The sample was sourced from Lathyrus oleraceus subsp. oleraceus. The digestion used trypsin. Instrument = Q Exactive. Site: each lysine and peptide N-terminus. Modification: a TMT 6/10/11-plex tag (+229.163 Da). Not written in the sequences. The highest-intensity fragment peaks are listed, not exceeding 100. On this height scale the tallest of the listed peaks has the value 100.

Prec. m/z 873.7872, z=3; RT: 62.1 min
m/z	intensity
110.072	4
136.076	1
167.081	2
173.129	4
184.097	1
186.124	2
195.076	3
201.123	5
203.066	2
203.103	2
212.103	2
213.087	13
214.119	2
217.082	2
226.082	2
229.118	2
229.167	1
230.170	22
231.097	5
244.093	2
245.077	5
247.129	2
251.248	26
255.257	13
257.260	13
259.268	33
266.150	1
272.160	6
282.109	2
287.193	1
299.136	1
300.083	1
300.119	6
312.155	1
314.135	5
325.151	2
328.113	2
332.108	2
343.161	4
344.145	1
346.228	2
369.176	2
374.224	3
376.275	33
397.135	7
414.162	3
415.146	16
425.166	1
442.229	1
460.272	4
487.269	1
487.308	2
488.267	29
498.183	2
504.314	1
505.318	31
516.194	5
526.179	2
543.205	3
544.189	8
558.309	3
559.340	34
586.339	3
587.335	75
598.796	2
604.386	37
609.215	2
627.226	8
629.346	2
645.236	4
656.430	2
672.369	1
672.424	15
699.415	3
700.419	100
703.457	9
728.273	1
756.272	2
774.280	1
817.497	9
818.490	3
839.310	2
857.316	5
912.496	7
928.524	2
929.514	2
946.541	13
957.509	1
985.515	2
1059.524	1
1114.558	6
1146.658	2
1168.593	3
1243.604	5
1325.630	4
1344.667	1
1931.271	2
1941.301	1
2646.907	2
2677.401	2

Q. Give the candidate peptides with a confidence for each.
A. GSNVIPN[Deamidated]SDETETVENVVEK (very strong)

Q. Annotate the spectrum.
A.
- 700.419: b(5)
- 587.335: b(4)
- 604.386: y(3)
- 559.340: a(4)
- 376.275: y(1)
- 505.318: y(2)
- 488.267: b(3)
- 230.170: intact tag
- 415.146: int PN[Deamidated]SD
- 672.424: a(5)
- 213.087: int PN[Deamidated]
- 946.541: y(6)
- 703.457: y(4)
- 817.497: y(5)
- 544.189: int PN[Deamidated]SDE
- 912.496: b(7)
- 1114.558: b(9)
- 300.119: int PN[Deamidated]S
- 201.123: int TV
- 231.097: int ET
- 1243.604: b(10)
- 245.077: int DE
- 173.129: int TV-CO
- 645.236: int PN[Deamidated]SDET
- 460.272: a(3)
- 343.161: int VEN
- 374.224: b(2)
- 229.118: int VE
- 244.093: int EN
- 332.108: int SDE
- 1146.658: y(8)
- 929.514: y(6)-NH3
- 203.066: int N[Deamidated]S
- 282.109: int PN[Deamidated]S-H2O
- 487.308: y(2)-H2O
- 325.151: int VEN-H2O
- 214.119: int NV
- 217.082: int DE-CO
- 346.228: a(2)
- 186.124: int NV-CO
- 928.524: y(6)-H2O
- 203.103: int ET-CO
- 629.346: y(9)-H2O(2+)
- 226.082: int EN-H2O
- 442.229: int VENV
- 287.193: b(1)

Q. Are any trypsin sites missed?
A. Count: 0.

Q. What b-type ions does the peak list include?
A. b1, b2, b3, b4, b5, b7, b9 and b10.

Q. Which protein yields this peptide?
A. Seed biotin-containing protein SBP65 (KIW84_057599, A0A9D4X1H4, Pisum sativum), residues 530 to 549.

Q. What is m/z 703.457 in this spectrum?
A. The annotation at m/z 703.457 is y(4), which stands for the last 4 residues (VVEK), charge 1+.